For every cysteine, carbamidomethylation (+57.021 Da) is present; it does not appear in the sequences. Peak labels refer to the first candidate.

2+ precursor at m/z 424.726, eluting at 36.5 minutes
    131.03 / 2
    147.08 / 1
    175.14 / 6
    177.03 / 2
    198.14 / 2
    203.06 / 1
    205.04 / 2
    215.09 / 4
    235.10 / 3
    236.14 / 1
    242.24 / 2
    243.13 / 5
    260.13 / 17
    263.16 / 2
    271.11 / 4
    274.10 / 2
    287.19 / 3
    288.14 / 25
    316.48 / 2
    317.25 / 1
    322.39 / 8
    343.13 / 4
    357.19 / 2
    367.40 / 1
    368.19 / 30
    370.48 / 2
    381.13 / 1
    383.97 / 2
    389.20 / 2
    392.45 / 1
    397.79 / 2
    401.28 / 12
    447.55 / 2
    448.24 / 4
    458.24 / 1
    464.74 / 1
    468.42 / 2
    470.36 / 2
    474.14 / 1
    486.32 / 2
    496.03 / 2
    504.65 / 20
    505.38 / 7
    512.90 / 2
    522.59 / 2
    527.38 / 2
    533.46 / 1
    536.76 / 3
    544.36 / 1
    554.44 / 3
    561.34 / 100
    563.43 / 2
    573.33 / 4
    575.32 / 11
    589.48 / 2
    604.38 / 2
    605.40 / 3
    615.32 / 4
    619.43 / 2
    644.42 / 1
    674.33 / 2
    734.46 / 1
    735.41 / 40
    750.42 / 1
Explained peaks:
b2 175.14
b3 274.10
y3-H2O 287.19
y3-NH3 or y6++ 288.14
b6-NH3 527.38
y6 575.32
b7 615.32
Ranked matches:
#1 SSVNGVASK - fair
#2 MVGICLR - speculative
More than one peptide fits the precursor and some of the fragments.

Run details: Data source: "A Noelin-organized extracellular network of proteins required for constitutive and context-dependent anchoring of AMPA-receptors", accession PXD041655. The study covers Mus musculus and Rattus norvegicus. Recorded for this sample: method: Orbitrap Elite, nanoLC-MS/MS, CID top-10, positive; genotype: wild type; treatment: affinity purification with anti-GluA1-4 antibody mix. The protein sample was treated with trypsin for digestion. Ions fragmented via CID. Fragment tolerance: 0.5 m/z.